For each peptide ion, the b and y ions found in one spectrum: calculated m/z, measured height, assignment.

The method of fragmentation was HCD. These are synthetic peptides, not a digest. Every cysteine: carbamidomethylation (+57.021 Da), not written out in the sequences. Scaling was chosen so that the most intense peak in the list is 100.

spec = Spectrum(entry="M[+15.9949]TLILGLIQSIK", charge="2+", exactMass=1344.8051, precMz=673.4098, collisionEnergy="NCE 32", moz=[147.11, 249.09, 260.20, 347.23, 362.17, 475.26, 492.83, 588.37, 645.36, 701.46, 758.48, 871.56, 984.65, 1097.73, 1198.78], rel_int=[6, 90, 3, 13, 50, 19, 1, 16, 1, 8, 82, 100, 63, 31, 6], assignment=["y(1)", "b(2)", "y(2)", "y(3)", "b(3)", "b(4)", "y(9)²⁺", "y(5)", "b(6)", "y(6)", "y(7)", "y(8)", "y(9)", "y(10)", "y(11)"])

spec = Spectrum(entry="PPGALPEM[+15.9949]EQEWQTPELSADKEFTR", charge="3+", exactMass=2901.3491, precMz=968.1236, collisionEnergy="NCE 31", moz=[175.12, 195.11, 252.13, 276.17, 323.17, 340.69, 423.24, 436.26, 477.24, 533.78, 552.28, 646.83, 662.35, 680.37, 697.35, 795.40, 809.39, 854.42, 866.44, 938.43, 953.47, 1066.55, 1195.53, 1234.06, 1292.65, 1381.61, 1393.70, 1509.67, 1521.75, 1610.72], rel_int=[12, 3, 3, 3, 11, 2, 11, 60, 4, 10, 5, 59, 11, 31, 18, 11, 12, 3, 13, 16, 32, 24, 45, 3, 100, 8, 26, 4, 7, 3], assignment=["y(1)", "b(2)", "b(3)", "y(2)", "b(4)", "y(5)²⁺", "y(3)", "b(5)", "y(8)²⁺", "y(9)²⁺", "y(4)", "y(11)²⁺", "b(7)", "y(5)", "y(12)²⁺", "y(6)", "b(8)", "y(14)²⁺", "y(7)", "b(9)", "y(8)", "y(9)", "b(11)", "y(20)²⁺", "y(11)", "b(12)", "y(12)", "b(13)", "y(13)", "b(14)"])

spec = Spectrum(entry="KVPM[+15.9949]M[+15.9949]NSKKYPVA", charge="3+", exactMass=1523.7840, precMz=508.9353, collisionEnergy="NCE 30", moz=[189.12, 228.17, 286.18, 449.24, 472.26, 538.78, 577.33, 600.79, 620.31, 649.32, 698.85, 705.43, 948.46], rel_int=[1, 11, 15, 5, 2, 1, 2, 3, 6, 100, 8, 2, 4], assignment=["y(2)", "b(2)", "y(3)", "y(4)", "b(4)", "b(9)²⁺", "y(5)", "y(10)²⁺", "b(10)²⁺", "y(11)²⁺", "y(12)²⁺", "y(6)", "b(8)"])

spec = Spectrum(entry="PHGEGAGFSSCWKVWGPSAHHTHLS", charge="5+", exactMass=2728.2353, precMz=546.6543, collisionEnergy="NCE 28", moz=[106.05, 110.07, 219.13, 235.12, 275.12, 292.14, 303.64, 356.19, 366.18, 420.69, 457.24, 478.20, 493.74, 522.25, 548.28, 549.24, 594.30, 601.62, 606.26, 615.29, 630.63, 659.64, 664.83, 708.67, 727.67, 728.88, 753.33, 821.92, 889.43, 945.45, 988.96, 1043.50], rel_int=[3, 87, 21, 19, 7, 11, 5, 6, 6, 6, 8, 44, 23, 32, 13, 43, 16, 11, 100, 34, 25, 82, 16, 9, 14, 10, 19, 11, 8, 10, 8, 6], assignment=["y(1)", "imm H", "y(2)", "b(2)", "b(6)²⁺", "b(3)", "b(7)²⁺", "y(3)", "y(6)²⁺", "b(9)²⁺", "y(4)", "b(5)", "y(9)²⁺", "y(10)²⁺", "y(14)³⁺", "b(6)", "y(5)", "y(15)³⁺", "b(7)", "y(11)²⁺", "y(16)³⁺", "y(17)³⁺", "y(12)²⁺", "y(18)³⁺", "y(19)³⁺", "y(13)²⁺", "b(8)", "y(14)²⁺", "y(8)", "y(16)²⁺", "y(17)²⁺", "y(10)"])

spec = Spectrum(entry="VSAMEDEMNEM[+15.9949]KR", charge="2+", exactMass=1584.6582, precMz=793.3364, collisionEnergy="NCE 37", moz=[175.12, 187.11, 258.14, 303.21, 450.25, 579.29, 633.25, 693.33, 824.38, 953.42, 1068.44, 1197.49, 1328.53], rel_int=[100, 50, 49, 36, 20, 20, 21, 41, 41, 31, 35, 32, 24], assignment=["y(1)", "b(2)", "b(3)", "y(2)", "y(3)", "y(4)", "b(6)", "y(5)", "y(6)", "y(7)", "y(8)", "y(9)", "y(10)"])

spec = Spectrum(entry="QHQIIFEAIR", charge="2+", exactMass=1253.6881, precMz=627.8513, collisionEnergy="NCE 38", moz=[175.12, 266.12, 288.20, 359.24, 394.18, 488.28, 507.27, 563.82, 635.35, 748.44, 861.52, 989.58], rel_int=[48, 46, 6, 35, 14, 14, 2, 9, 53, 77, 76, 100], assignment=["y(1)", "b(2)", "y(2)", "y(3)", "b(3)", "y(4)", "b(4)", "y(9)²⁺", "y(5)", "y(6)", "y(7)", "y(8)"])

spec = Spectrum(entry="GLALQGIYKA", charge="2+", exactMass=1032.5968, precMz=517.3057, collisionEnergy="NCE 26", moz=[171.11, 218.15, 242.15, 340.19, 355.23, 381.21, 396.73, 432.25, 472.78, 483.29, 488.79, 494.30, 540.31, 551.32, 653.40, 679.38, 792.46, 816.46, 863.50, 944.56], rel_int=[58, 24, 82, 8, 17, 25, 9, 12, 2, 14, 2, 6, 3, 60, 6, 59, 55, 8, 100, 1], assignment=["b(2)", "y(2)", "b(3)", "y(6)²⁺", "b(4)", "y(3)", "y(7)²⁺", "y(8)²⁺", "b(9)²⁺", "b(5)", "y(9)²⁺", "y(4)", "b(6)", "y(5)", "b(7)", "y(6)", "y(7)", "b(8)", "y(8)", "b(9)"])

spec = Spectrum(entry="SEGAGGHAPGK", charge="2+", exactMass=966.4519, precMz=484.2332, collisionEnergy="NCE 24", moz=[147.11, 204.13, 217.08, 274.10, 301.19, 312.17, 345.14, 347.69, 372.22, 376.20, 402.16, 440.72, 509.28, 566.30, 596.24, 623.33, 667.28, 694.36, 751.38, 764.33, 821.35], rel_int=[4, 5, 51, 23, 49, 2, 11, 4, 12, 66, 1, 14, 4, 6, 11, 43, 39, 12, 100, 3, 4], assignment=["y(1)", "y(2)", "b(2)", "b(3)", "y(3)", "y(7)²⁺", "b(4)", "y(8)²⁺", "y(4)", "y(9)²⁺", "b(5)", "y(10)²⁺", "y(5)", "y(6)", "b(7)", "y(7)", "b(8)", "y(8)", "y(9)", "b(9)", "b(10)"])

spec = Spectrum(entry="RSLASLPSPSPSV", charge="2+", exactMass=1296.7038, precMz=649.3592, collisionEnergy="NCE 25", moz=[118.09, 205.12, 244.14, 302.17, 357.22, 363.22, 389.20, 406.73, 428.26, 455.26, 486.26, 498.78, 515.29, 547.30, 573.29, 590.82, 628.38, 670.34, 725.43, 783.42, 812.46, 870.46, 909.52, 941.49, 996.55, 1180.63], rel_int=[1, 2, 1, 100, 2, 1, 3, 1, 4, 1, 39, 4, 7, 4, 3, 6, 54, 38, 3, 4, 59, 2, 1, 1, 97, 1], assignment=["y(1)", "y(2)", "b(2)", "y(3)", "b(3)", "b(7)²⁺", "y(4)", "b(8)²⁺", "b(4)", "b(9)²⁺", "y(5)", "b(10)²⁺", "b(5)", "b(11)²⁺", "y(6)", "b(12)²⁺", "b(6)", "y(7)", "b(7)", "y(8)", "b(8)", "y(9)", "b(9)", "y(10)", "b(10)", "b(12)"])

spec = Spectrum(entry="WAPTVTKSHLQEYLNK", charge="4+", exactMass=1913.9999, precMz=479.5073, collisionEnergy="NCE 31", moz=[147.11, 258.12, 261.16, 374.24, 374.54, 417.23, 454.25, 454.25, 504.77, 520.95, 522.78, 537.30, 552.29, 553.30, 561.31, 566.29, 576.98, 590.31, 630.34, 666.35, 680.86, 730.40, 780.92, 794.40, 829.45, 907.49, 1044.55, 1131.58], rel_int=[44, 19, 55, 24, 3, 2, 21, 21, 2, 6, 8, 35, 3, 100, 19, 25, 18, 2, 32, 39, 73, 41, 71, 32, 7, 18, 12, 15], assignment=["y(1)", "b(2)", "y(2)", "y(3)", "b(10)³⁺", "b(11)³⁺", "y(11)³⁺", "y(7)²⁺", "b(9)²⁺", "y(13)³⁺", "y(8)²⁺", "y(4)", "b(14)³⁺", "y(14)³⁺", "b(10)²⁺", "y(9)²⁺", "y(15)³⁺", "b(15)³⁺", "y(10)²⁺", "y(5)", "y(11)²⁺", "y(12)²⁺", "y(13)²⁺", "y(6)", "y(14)²⁺", "y(7)", "y(8)", "y(9)"])